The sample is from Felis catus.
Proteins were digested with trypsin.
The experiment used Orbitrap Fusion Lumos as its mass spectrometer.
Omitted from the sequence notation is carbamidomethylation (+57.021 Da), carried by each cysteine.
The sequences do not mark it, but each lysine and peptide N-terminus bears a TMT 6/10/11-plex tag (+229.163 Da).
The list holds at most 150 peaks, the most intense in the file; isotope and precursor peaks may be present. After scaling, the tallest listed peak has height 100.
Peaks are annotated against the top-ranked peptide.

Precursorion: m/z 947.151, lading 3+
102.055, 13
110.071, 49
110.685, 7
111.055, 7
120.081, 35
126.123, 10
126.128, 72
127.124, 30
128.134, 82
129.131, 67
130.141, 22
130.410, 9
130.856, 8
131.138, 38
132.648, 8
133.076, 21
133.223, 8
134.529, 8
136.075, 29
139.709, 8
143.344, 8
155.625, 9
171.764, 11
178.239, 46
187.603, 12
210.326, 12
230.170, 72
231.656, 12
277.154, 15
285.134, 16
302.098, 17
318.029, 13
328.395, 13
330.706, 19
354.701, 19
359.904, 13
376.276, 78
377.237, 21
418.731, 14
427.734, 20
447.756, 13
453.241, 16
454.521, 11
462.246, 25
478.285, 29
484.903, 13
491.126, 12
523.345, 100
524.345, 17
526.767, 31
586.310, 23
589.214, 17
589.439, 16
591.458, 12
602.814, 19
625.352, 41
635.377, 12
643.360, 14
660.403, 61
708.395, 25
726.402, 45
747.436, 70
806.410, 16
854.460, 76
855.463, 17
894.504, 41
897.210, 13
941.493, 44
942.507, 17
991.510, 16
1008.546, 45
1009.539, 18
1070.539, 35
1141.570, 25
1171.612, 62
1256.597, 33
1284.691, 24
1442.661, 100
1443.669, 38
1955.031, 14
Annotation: 102.06 = immonium E, 110.07 = immonium H, 120.08 = immonium F, 126.12 = tag reporter, 126.13 = tag reporter, 127.12 = tag reporter, 128.13 = tag reporter, 129.13 = tag reporter, 130.14 = tag reporter, 131.14 = tag reporter, 136.08 = immonium Y, 230.17 = tag ion, 277.15 = internal LY, 285.13 = internal HF, 302.10 = internal DAD, 330.71 = y3^2, 376.28 = y1, 377.24 = b1, 447.76 = y5^2, 478.29 = b2, 523.35 = y2, 524.35 = y2 13C, 586.31 = y7^2, 625.35 = b3, 660.40 = y3, 708.40 = b4-18, 726.40 = b4, 747.44 = y4, 854.46 = b5, 855.46 = b5 13C, 894.50 = y5, 941.49 = b6, 991.51 = y6-17, 1008.55 = y6, 1070.54 = b7, 1141.57 = b8, 1171.61 = y7, 1256.60 = b9, 1284.69 = y8, 1442.66 = b11, 1443.67 = b11 13C
Peptide: FTFTQSEADADILYNFSHFK
Estimated confidence: near certain
Could also be: n/a
Mods: only the fixed ones; Chemical formula: C127[13C]8H193N27[15N]2O38; Theoretical neutral mass: 2838.4270 Da; Matched intensity: 75%; Bond coverage: 18 of 19; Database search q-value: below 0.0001; Taxon: Felis catus; Observed mass: 2838.431 Da; Order not shown by the fragments: A10-D11